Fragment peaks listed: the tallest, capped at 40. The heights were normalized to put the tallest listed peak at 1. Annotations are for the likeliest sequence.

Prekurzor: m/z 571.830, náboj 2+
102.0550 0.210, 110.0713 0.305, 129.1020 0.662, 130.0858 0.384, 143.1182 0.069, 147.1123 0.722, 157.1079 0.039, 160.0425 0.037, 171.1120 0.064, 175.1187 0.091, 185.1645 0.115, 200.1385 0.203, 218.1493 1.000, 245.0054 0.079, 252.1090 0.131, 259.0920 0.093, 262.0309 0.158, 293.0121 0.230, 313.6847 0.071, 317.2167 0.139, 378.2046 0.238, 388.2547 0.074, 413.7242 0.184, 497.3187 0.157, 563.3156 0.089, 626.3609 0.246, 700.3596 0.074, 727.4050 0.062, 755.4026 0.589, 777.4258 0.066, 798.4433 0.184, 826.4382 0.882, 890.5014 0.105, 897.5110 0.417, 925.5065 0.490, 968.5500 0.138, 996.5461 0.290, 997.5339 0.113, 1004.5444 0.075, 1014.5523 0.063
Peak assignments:
218.1493: y2
826.4382: b8
147.1123: y1
129.1020: y1-H2O
755.4026: b7
925.5065: b9
897.5110: a9
130.0858: y1-NH3
996.5461: b10
626.3609: b6
378.2046: b7²⁺
102.0550: imm. E
200.1385: y2-H2O
798.4433: a8
413.7242: b8²⁺
497.3187: b5
317.2167: y3
968.5500: a10
259.0920: int(EE)
563.3156: prec-NH3²⁺
388.2547: y4
313.6847: b6²⁺
143.1182: int(AV-CO)
171.1120: int(AV)
727.4050: a7
Assignment: RAVAVEEAVAK
Reliability: 99%
Competing matches: -
Modifications: none; Elemental formula: C49H87N15O16; Calculated mass: 1141.6455 Da; Intensity explained: 82%; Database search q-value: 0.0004; Residues whose order the peaks leave open: R1-V5

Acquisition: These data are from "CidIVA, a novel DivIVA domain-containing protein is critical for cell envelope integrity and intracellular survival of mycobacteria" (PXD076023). Recorded for this sample: organism: Mycobacterium smegmatis; material: cell lysate immunoprecipitate; treatment: anti-FLAG pull-down; time: 12 h growth. Proteolytic enzyme: trypsin. MS/MS on orbitrap, fragmentation by HCD.